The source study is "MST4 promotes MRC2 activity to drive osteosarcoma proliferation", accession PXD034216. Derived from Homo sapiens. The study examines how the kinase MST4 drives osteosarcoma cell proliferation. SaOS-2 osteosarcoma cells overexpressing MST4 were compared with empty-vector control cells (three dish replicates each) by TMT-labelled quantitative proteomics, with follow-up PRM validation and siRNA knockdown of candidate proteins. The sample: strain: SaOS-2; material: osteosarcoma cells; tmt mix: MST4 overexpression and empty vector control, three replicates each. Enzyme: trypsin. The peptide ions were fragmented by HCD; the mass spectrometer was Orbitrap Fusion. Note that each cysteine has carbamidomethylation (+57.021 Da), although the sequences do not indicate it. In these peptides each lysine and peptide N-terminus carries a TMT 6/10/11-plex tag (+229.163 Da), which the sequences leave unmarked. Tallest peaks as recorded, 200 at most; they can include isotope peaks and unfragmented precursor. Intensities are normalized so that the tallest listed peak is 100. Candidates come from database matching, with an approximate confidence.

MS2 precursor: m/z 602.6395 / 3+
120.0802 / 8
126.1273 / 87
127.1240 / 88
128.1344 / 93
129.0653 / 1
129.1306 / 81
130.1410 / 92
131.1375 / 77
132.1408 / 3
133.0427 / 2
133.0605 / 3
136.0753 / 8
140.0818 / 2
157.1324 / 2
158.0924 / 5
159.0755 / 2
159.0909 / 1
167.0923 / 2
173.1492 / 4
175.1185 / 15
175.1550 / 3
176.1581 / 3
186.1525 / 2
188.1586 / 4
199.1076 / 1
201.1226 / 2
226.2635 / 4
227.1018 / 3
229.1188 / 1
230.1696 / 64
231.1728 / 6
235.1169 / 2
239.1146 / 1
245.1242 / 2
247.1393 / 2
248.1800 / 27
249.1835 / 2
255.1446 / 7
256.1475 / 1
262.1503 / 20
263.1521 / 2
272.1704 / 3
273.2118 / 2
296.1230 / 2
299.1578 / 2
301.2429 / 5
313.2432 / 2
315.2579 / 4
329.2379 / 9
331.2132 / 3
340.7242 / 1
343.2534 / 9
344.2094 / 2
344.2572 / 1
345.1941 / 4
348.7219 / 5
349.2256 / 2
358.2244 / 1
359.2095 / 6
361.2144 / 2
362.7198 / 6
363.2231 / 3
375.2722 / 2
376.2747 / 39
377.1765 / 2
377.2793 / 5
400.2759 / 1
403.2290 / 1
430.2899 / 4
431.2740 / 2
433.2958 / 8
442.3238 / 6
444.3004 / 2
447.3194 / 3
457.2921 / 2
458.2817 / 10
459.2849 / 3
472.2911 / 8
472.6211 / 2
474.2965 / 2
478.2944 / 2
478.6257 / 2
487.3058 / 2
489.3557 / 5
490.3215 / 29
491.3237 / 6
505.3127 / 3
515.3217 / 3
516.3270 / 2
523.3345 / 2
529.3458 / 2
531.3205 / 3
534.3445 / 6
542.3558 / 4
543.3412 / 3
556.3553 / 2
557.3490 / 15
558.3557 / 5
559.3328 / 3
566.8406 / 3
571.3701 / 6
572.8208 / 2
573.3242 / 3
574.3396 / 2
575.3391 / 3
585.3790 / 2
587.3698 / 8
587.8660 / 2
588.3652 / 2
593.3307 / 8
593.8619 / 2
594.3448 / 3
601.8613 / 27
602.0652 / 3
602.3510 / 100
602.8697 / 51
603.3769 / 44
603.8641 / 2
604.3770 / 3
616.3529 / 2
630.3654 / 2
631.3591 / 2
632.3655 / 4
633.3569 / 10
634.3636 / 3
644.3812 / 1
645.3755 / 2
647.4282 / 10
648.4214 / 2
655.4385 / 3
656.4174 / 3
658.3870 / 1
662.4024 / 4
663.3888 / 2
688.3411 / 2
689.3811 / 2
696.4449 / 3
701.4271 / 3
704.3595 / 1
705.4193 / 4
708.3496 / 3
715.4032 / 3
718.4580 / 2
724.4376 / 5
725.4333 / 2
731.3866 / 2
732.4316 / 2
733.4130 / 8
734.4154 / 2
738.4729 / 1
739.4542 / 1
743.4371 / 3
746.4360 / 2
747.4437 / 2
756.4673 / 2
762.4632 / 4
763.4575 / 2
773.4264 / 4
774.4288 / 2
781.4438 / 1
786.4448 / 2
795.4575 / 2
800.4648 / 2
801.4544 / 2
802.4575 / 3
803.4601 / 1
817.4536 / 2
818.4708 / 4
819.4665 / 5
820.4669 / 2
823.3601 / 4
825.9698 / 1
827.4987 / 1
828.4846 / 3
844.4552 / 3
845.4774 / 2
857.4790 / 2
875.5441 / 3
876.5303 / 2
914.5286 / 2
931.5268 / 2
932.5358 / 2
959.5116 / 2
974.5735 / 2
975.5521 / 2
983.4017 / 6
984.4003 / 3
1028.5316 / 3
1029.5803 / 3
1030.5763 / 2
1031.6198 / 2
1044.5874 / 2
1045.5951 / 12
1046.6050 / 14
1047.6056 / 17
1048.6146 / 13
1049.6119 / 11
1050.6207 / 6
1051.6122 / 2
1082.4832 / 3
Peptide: IFPHVCDDCGK
Chance of being right: 99%
Close rivals: none in contention
Modifications: only the fixed ones
Formula: C73[13C]8H126N18[15N]2O22S2
Theoretical neutral mass: 1804.9006 Da
Precursor error: -2.2 ppm
Bond coverage: 9 of 10
Source protein: Zinc finger protein 639 (ZNF639, Q9UID6)
Protein positions: 400-410
Measured neutral mass: 1804.897 Da
Residues the ladder does not order: C6-D7
Matched peaks: imm. F (120.0802), reporter (126.1273), reporter (127.1240), reporter (128.1344), reporter (129.1306), reporter (130.1410), reporter (131.1375), reporter isotope (132.1408), imm. C(cam) (133.0427), intact tag (230.1696), intact tag isotope (231.1728), a1 (315.2579), b1 (343.2534), b1 isotope (344.2572), b4++ (362.7198), b4++ isotope (363.2231), y1 (376.2747), y1 isotope (377.2793), y2 (433.2958), b2 (490.3215), b2 isotope (491.3237), b3 (587.3698), y3 (593.3307), y4 (708.3496), b4 (724.4376), y6 (983.4017), y6 isotope (984.4003), y7 (1082.4832)